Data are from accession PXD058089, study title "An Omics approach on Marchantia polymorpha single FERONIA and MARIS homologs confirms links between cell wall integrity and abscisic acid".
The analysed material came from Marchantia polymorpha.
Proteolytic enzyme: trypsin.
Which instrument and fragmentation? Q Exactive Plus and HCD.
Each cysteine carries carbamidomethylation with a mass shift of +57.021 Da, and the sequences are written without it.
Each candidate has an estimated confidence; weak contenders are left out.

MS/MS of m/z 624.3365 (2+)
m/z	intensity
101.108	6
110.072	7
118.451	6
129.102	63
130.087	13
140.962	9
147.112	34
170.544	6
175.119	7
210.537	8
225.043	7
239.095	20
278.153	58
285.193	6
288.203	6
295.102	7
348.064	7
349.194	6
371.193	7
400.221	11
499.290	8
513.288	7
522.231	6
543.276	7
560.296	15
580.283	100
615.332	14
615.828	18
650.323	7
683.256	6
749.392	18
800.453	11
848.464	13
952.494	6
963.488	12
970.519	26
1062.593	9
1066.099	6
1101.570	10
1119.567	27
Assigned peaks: 147.112: y1 +K, 278.153: y2 +M, 522.231: y4 +ED, 650.323: y5 +K, 749.392: y6 +V, 848.464: y7 +V, 963.488: y8 +D, 1119.567: y10 +GV, 560.296: y10²⁺, 285.193: b3 +KGV, 400.221: b4 +D, 499.290: b5 +V, 970.519: b9, 1101.570: b10 +M, 129.102: y1-H2O, 130.087: y1-NH3, 101.108: a1, 615.332: parent-H2O²⁺, 615.828: parent-NH3²⁺, 371.193: GVDV internal
Leading candidate: KGVDVVKEDMK (prob. 0.99)
Mass error: -0.5 ppm; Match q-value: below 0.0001